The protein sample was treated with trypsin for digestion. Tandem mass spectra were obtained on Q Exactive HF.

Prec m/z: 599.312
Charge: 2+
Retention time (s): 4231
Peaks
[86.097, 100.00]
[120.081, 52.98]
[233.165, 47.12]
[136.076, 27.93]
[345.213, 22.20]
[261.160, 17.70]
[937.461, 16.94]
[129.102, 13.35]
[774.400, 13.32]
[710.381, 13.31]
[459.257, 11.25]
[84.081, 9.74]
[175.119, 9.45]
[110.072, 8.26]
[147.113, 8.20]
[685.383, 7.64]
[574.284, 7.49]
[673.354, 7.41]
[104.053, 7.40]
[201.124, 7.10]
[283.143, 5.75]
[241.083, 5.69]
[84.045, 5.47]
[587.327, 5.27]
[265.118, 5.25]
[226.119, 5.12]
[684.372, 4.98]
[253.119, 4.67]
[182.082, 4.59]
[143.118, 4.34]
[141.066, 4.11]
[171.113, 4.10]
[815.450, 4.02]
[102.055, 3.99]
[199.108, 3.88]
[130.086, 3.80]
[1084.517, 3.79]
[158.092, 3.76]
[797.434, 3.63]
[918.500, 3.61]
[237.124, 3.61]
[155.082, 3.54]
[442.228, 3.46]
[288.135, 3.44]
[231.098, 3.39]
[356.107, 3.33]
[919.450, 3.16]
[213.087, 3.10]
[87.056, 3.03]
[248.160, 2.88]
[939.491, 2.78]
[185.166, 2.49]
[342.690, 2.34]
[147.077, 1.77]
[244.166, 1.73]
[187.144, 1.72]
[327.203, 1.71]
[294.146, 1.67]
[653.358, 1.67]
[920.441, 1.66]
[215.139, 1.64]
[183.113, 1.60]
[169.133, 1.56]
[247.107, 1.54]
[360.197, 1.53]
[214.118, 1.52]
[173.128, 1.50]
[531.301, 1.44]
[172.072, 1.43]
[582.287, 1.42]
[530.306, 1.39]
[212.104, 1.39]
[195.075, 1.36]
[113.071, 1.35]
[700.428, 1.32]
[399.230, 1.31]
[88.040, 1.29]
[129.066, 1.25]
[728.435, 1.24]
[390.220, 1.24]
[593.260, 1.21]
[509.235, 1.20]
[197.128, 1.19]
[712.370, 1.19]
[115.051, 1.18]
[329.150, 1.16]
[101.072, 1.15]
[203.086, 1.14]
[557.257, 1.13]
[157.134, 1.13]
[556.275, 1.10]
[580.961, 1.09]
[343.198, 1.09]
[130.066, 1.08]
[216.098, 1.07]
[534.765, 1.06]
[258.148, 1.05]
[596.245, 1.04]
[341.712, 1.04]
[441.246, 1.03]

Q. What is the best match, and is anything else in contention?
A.
- IFYTVDNPTK 99%

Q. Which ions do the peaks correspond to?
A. 84.081 immonium K-NH3 | 86.097 immonium L/I | 87.056 immonium N | 88.040 immonium D | 120.081 immonium F | 129.102 y1-H2O+ | 130.086 y1-NH3+ | 136.076 immonium Y | 147.113 y1+ | 171.113 int PT-CO | 173.128 int TV-CO | 183.113 int TV-H2O | 199.108 int PT | 201.124 int TV | 212.104 int NP | 233.165 a2+ | 237.124 int YT-CO | 247.107 int YT-H2O | 248.160 y2+ | 261.160 b2+ | 265.118 int YT | 327.203 y3-H2O+ | 345.213 y3+ | 441.246 y4-H2O+ | 442.228 y4-NH3+ | 459.257 y4+ | 556.275 y5-H2O+ | 557.257 y5-NH3+ | 574.284 y5+ | 673.354 y6+ | 774.400 y7+ | 919.450 y8-H2O+ | 920.441 y8-NH3+ | 937.461 y8+